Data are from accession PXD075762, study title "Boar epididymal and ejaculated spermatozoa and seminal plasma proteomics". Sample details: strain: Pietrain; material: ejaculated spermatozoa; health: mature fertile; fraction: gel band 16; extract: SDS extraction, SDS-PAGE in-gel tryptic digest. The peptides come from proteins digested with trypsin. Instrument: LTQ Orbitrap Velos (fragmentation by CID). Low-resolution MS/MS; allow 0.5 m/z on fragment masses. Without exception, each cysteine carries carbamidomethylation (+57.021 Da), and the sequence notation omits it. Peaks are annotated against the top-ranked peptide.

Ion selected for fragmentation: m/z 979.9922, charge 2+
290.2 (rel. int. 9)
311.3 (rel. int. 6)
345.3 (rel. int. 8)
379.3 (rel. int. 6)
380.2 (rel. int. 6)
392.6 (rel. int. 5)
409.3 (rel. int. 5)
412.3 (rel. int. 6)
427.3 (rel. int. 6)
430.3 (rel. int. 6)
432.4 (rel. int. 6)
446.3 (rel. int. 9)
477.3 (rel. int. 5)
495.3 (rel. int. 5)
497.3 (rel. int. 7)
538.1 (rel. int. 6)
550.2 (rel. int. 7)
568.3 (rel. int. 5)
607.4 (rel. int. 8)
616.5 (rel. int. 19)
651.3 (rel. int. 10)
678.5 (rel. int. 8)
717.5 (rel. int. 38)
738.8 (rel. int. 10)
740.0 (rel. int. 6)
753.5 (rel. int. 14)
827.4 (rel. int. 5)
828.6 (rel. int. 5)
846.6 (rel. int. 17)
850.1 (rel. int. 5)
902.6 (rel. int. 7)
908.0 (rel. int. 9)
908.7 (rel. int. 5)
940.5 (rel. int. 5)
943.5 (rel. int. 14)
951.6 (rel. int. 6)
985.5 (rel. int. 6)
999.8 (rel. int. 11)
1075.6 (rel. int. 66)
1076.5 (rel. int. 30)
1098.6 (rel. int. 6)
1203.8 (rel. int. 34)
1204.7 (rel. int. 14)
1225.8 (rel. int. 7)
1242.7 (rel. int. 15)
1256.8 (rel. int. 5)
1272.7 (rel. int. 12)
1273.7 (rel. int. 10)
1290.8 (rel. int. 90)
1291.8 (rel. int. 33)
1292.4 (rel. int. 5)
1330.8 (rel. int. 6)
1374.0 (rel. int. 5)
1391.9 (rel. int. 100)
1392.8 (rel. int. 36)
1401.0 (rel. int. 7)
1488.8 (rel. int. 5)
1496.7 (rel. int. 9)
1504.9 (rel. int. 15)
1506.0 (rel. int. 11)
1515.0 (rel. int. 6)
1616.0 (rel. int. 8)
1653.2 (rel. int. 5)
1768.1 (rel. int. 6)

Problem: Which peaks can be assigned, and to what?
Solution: 345.3 -> y3 | 446.3 -> y4 | 616.5 -> y6 | 717.5 -> y7 | 846.6 -> y8 | 1075.6 -> y10 | 1203.8 -> y11 | 1290.8 -> y12 | 1391.9 -> y13 | 1504.9 -> y14 | 908.0 -> y16^2+ | 951.6 -> y17^2+ | 568.3 -> b5 | 1242.7 -> b11 | 828.6 -> y8-H2O | 1272.7 -> y12-H2O | 1374.0 -> y13-H2O | 290.2 -> b3-H2O | 651.3 -> b6-H2O | 1225.8 -> b11-NH3 | 1496.7 -> b14-NH3 | 1768.1 -> b17-NH3 | 427.3 -> a4 | 1076.5 -> y10 iso1 | 1204.7 -> y11 iso1 | 1291.8 -> y12 iso1 | 1392.8 -> y13 iso1 | 1506.0 -> y14 iso1

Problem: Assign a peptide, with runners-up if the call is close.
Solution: GSYFITSKDNETGITGIR
Confidence: 0.99

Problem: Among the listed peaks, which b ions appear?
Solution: b5 and b11.